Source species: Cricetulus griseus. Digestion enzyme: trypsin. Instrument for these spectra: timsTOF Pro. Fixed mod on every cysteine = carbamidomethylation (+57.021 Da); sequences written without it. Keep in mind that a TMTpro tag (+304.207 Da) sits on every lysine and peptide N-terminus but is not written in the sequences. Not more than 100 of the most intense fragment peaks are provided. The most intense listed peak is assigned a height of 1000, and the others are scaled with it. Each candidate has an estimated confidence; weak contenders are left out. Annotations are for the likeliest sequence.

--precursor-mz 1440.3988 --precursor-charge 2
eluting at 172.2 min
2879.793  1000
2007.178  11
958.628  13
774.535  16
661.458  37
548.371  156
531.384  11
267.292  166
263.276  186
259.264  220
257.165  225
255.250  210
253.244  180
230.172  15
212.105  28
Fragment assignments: b2 = 531.384 | y2 = 548.371 | y3 = 661.458 | y4 = 774.535 | b7 = 958.628 | b18 = 2007.178 | parent = 2879.793
Sequence: LLGGVTIAQGGVLPNIQAVLLPK
Match probability: 0.90
Other candidates: none found
Modified residues: only the fixed ones; Elemental formula: C121[13C]14H233N29[15N]4O34; Theoretical neutral mass: 2878.7869 Da; Share of listed intensity explained: 50%; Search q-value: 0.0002; Residues the ladder does not order: L1-L2, G3-I7, A8-A18, P22-K23